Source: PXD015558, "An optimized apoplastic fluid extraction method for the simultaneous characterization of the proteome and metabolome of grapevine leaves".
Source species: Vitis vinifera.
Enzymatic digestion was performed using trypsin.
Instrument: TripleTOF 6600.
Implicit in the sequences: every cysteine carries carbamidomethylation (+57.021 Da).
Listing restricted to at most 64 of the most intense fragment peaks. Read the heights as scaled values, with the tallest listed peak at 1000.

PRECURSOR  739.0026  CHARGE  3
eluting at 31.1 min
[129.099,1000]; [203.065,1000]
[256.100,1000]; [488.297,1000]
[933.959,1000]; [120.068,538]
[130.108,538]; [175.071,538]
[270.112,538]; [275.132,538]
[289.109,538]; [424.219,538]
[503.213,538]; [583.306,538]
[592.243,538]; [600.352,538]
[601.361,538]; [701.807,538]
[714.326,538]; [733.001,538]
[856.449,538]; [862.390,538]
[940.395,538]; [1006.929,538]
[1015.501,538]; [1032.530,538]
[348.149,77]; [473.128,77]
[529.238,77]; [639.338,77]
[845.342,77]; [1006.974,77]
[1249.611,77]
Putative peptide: DSAGCSKPHNEVAQYFNYK
Posterior probability: 90%
Formula: C96H139N27O32S
Share of listed intensity explained: 50%
Bond coverage: 5 of 18
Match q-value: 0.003
Ions assigned:
[129.099,1000] <y1-18>; [203.065,1000] <b2>
[256.100,1000] <b3-18>; [488.297,1000] <n/a>
[933.959,1000] <y15-18(2+)>; [120.068,538] <n/a>
[130.108,538] <n/a>; [175.071,538] <a2>
[270.112,538] <n/a>; [275.132,538] <n/a>
[289.109,538] <n/a>; [424.219,538] <y3>
[503.213,538] <n/a>; [583.306,538] <n/a>
[592.243,538] <b11(2+)>; [600.352,538] <n/a>
[601.361,538] <n/a>; [701.807,538] <n/a>
[714.326,538] <n/a>; [733.001,538] <parent-18(3+)>
[856.449,538] <n/a>; [862.390,538] <y6>
[940.395,538] <b9>; [1006.929,538] <n/a>
[1015.501,538] <y8-17>; [1032.530,538] <y8>
[348.149,77] <n/a>; [473.128,77] <n/a>
[529.238,77] <n/a>; [639.338,77] <n/a>
[845.342,77] <n/a>; [1006.974,77] <y17(2+)>
[1249.611,77] <n/a>